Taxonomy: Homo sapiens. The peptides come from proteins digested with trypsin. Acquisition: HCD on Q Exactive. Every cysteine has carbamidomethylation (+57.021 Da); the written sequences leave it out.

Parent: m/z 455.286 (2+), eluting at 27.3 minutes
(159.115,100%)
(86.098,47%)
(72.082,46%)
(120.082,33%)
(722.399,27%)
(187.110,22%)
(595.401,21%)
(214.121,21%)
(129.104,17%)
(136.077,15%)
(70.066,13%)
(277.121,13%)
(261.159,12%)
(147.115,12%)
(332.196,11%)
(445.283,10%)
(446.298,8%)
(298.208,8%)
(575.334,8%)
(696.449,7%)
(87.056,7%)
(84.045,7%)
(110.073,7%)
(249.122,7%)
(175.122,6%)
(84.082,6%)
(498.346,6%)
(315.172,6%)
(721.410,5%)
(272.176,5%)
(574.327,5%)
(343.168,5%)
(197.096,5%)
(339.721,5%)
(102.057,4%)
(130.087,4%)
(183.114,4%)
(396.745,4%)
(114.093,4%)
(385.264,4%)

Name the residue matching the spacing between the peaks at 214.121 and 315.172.
A difference of 101.051 is observed; it matches threonine (T), residue mass 101.048.

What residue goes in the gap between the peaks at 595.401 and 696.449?
A difference of 101.048 is observed; it matches threonine (T), residue mass 101.048.

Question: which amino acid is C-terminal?
Arginine [R].

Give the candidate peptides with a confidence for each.
VNTPILPR (98%)

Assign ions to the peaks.
70.066 = P immonium; 72.082 = V immonium; 86.098 = L/I immonium; 87.056 = N immonium; 175.122 = y1; 197.096 = b2-NH3; 214.121 = b2; 272.176 = y2; 298.208 = y5++; 315.172 = b3; 339.721 = y6-H2O++; 385.264 = y3; 396.745 = y7-H2O++; 498.346 = y4; 595.401 = y5; 696.449 = y6

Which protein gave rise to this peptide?
Neutral cholesterol ester hydrolase 1 (NCEH1, Q6PIU2), residues 238 to 245.